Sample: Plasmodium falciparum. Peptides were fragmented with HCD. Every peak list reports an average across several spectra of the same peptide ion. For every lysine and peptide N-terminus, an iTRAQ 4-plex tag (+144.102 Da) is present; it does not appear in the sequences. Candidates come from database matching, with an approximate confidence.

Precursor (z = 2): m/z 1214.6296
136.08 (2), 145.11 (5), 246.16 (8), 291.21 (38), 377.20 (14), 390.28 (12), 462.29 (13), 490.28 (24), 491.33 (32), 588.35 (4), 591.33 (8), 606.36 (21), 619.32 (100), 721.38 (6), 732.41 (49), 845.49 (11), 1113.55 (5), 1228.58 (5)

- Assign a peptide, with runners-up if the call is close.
  TMLELLNQLDGFSTDDTVK
Match confidence: high, 99%

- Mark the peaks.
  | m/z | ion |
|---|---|
| 619.32 | b4 |
| 732.41 | b5 |
| 291.21 | y1 |
| 491.33 | y3 |
| 490.28 | b3 |
| 606.36 | y4 |
| 377.20 | b2 |
| 462.29 | a3 |
| 390.28 | y2 |
| 845.49 | b6 |
| 591.33 | a4 |
| 246.16 | b1 |
| 721.38 | y5 |
| 145.11 | whole tag |
| 1113.55 | y9 |
| 1228.58 | y10 |
| 588.35 | y4-H2O |

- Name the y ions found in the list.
  y1, y2, y3, y4, y5, y9 and y10.